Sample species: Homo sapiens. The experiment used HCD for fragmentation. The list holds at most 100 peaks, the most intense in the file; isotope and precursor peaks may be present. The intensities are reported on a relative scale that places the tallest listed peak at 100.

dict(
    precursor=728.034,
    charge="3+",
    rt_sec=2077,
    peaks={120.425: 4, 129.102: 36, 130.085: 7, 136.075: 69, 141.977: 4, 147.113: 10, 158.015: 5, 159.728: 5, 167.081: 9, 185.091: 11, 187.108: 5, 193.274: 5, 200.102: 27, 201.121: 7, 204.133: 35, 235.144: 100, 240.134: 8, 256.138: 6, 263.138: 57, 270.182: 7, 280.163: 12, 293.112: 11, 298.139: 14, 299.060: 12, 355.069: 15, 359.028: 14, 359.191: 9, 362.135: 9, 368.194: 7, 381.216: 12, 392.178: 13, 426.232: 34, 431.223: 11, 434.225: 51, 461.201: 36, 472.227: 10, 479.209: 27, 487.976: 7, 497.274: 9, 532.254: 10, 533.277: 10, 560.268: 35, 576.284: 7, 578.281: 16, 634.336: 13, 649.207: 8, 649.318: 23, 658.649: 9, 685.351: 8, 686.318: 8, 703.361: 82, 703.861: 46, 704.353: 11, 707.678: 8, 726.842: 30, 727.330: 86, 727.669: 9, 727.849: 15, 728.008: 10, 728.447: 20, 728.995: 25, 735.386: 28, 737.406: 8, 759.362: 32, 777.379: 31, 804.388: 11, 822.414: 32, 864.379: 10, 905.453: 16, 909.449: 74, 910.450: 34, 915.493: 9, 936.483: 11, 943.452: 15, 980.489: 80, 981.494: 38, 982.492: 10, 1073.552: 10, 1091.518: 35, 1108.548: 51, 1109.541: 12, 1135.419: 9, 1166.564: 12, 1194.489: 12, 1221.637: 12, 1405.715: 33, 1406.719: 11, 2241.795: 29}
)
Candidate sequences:
1. VYESVAQPSIQASSTTVTEKG (prob. 99%)
Formula: C93H152N24O36
Bond coverage: 15 of 20
Measured neutral mass: 2181.080 Da
Peak assignments:
imm. Y: 136.075
internal PS-H2O: 167.081
internal PS: 185.091
y2-NH3+: 187.108
internal AQ: 200.102
internal SI: 201.121
y2+: 204.133
a2+: 235.144
b2+: 263.138
internal YE: 293.112
y7-H2O++: 359.191
y7++: 368.194
b3+: 392.178
internal QPSI: 426.232
y4+: 434.225
b4-H2O+: 461.201
b4+: 479.209
internal PSIQA: 497.274
b5-H2O+: 560.268
b5+: 578.281
y6+: 634.336
b6+: 649.318
y14++: 703.361
y14++ iso1: 703.861
y7+: 735.386
b7-H2O+: 759.362
b7+: 777.379
y8+: 822.414
y9+: 909.449
y9+ iso1: 910.450
b9-H2O+: 943.452
y10+: 980.489
y10+ iso1: 981.494
y10+ iso2: 982.492
y11-NH3+: 1091.518
y11+: 1108.548
y12+: 1221.637
y14+: 1405.715
y14+ iso1: 1406.719